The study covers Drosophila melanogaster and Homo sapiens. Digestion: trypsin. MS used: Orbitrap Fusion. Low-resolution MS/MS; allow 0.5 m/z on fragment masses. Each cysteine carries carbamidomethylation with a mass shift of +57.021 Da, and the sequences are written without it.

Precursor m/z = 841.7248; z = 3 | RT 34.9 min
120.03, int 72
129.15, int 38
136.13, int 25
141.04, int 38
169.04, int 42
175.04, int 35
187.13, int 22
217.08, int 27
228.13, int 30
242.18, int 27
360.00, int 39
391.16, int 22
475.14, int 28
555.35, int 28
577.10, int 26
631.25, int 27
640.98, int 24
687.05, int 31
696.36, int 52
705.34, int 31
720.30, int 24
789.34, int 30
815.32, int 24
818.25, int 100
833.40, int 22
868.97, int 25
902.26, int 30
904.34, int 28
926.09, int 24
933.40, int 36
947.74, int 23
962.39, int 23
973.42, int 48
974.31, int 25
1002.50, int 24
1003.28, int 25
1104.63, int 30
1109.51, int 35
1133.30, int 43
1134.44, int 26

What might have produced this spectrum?
APFDDIETIIQFCASTHWSER (prob. 0.99)

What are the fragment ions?
imm F 120.03, a2 141.04, b2 169.04, y1 175.04, y3 391.16, y4 577.10, a6 631.25, y10^2 640.98, b12-H2O^2 687.05, y6 815.32, y13^2 or y20^3 818.25, y7 902.26, y15^2 933.40, y8 973.42, y8 13C 974.31, b9 1002.50, y18^2 1104.63, y9 1133.30, y9 13C 1134.44

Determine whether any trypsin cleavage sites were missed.
No site was missed.

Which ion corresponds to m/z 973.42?
The ion y8 accounts for m/z 973.42: the last 8 residues (ASTHWSER), charge 1+.

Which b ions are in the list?
b2 and b9.